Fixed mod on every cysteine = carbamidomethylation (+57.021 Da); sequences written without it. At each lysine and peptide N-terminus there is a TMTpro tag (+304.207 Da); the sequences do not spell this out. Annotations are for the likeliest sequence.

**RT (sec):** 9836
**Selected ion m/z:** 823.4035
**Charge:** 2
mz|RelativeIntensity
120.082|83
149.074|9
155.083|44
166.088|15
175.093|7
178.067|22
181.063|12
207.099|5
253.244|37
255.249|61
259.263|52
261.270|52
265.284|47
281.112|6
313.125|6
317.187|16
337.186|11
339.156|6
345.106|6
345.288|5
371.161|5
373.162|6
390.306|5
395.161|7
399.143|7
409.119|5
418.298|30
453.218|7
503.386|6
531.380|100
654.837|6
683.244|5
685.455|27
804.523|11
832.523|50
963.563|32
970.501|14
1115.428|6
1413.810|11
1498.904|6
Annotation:
- Imm-F, 120.082
- internal PG, 155.083
- y1, 166.088
- y2, 281.112
- a1, 390.306
- b1, 418.298
- a2, 503.386
- b2, 531.380
- y6, 683.244
- b4, 685.455
- a5, 804.523
- b5, 832.523
- b6, 963.563
- y10, 1115.428
Assignment: IIPGFMCQGGDF
Confidence: 0.99
Mass error: -2.4 ppm
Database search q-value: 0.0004
Observed mass: 1644.792 Da
Order not shown by the fragments: P3-G4, C7-G10

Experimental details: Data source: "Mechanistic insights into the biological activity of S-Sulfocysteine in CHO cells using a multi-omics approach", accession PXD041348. Origin (species): Cricetulus griseus. Sample conditions: run type: fraction series; strain: CHO-K1 GS; material: cells; extract: tryptic peptides, high pH reversed-phase fraction; fraction: fraction 3. The sample was digested using trypsin. Mass spectrometer used: timsTOF Pro.